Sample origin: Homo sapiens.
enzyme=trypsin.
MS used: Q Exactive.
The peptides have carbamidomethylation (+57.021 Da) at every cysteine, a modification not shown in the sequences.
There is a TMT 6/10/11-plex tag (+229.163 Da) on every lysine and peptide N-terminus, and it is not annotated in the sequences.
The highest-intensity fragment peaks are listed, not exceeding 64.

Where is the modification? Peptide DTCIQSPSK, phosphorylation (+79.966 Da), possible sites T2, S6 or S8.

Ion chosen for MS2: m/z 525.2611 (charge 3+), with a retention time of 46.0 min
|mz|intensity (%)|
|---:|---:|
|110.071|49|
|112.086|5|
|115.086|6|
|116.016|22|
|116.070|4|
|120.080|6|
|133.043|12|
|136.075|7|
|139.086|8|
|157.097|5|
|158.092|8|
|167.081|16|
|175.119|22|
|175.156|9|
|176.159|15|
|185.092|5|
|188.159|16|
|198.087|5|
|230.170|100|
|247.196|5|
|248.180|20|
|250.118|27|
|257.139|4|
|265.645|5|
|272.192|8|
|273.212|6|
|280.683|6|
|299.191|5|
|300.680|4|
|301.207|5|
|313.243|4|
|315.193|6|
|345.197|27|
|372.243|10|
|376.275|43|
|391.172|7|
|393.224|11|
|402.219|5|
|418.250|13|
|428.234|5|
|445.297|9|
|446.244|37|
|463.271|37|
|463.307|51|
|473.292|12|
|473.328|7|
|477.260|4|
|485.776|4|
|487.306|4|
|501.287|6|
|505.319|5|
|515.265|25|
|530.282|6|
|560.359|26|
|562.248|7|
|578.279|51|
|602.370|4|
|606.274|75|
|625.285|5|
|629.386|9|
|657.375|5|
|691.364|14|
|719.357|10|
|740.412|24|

The peptide is DTCIQS(+79.97)PSK, with the modification on S6. Ion(s) y3 2+ at 280.683, y2 at 463.307 and y3 at 560.359: match for S6, no match for S8. Take b2 at 446.244, b3 at 606.274 and b4 at 719.357: this evidence fits S6 and not T2.

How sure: 99%
Identified fragments: imm. C(cam) (133.043), tag ion (230.170), y3 2+ (280.683), y4-H3PO4 2+ (315.193), b1 (345.197), y1 (376.275), a2 (418.250), b2-H2O (428.234), y2-H2O (445.297), b2 (446.244), y2 (463.307), y3 (560.359), a3 (578.279), b3 (606.274), y4-H3PO4 (629.386), a4 (691.364), b4 (719.357)